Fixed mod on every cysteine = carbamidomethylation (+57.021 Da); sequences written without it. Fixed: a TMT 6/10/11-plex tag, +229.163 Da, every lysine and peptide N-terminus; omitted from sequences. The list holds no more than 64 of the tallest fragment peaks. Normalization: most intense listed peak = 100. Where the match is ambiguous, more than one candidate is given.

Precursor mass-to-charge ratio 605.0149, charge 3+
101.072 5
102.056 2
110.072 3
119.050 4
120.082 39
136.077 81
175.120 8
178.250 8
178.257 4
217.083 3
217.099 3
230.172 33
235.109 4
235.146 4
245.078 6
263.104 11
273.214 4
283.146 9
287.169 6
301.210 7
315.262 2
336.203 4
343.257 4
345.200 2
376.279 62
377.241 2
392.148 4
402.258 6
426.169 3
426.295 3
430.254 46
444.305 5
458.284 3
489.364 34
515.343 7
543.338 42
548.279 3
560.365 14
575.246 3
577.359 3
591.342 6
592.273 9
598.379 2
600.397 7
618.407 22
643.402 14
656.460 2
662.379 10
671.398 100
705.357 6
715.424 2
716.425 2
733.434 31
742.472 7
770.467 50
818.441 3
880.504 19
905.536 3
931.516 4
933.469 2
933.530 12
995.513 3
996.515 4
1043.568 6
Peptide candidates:
1. AEIQVYFDELK	firm
Precursor error: +8.5 ppm
Matched intensity: 82%
Bond coverage: 10 of 10
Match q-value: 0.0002
Protein: Transcriptional regulator, GntR family (Dhaf_1338, B8G276)
Protein's organism: Desulfitobacterium hafniense
Measured neutral mass: 1812.023 Da
Peak identities: 376.28 [y1], 489.36 [y2], 618.41 [y3], 733.43 [y4], 880.50 [y5], 1043.57 [y6], 301.21 [b1], 430.25 [b2], 543.34 [b3], 671.40 [b4], 770.47 [b5], 933.53 [b6], 600.40 [y3-H2O], 715.42 [y4-H2O], 273.21 [a1], 402.26 [a2], 515.34 [a3], 643.40 [a4], 742.47 [a5], 905.54 [a6], 217.08 [DE-CO internal], 235.11 [FD-CO internal], 245.08 [DE internal], 263.10 [FD internal], 392.15 [FDE internal], 426.17 [YFD internal], 101.07 [imm Q], 102.06 [imm E], 120.08 [imm F], 136.08 [imm Y], 230.17 [whole tag]

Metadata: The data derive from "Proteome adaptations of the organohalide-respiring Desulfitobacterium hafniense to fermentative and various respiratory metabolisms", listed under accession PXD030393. The sample derives from Desulfitobacterium hafniense DCB-2. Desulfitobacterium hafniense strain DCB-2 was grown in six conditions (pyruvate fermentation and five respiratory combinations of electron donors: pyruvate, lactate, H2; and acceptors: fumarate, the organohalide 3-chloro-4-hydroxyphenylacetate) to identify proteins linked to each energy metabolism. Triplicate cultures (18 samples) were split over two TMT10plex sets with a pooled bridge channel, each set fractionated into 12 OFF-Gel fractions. Sample conditions: strain: DCB-2; material: cells; extract: OFF-Gel peptide fraction; fraction: 01. Digestion protease: trypsin. These are HCD spectra acquired on Orbitrap Fusion Lumos.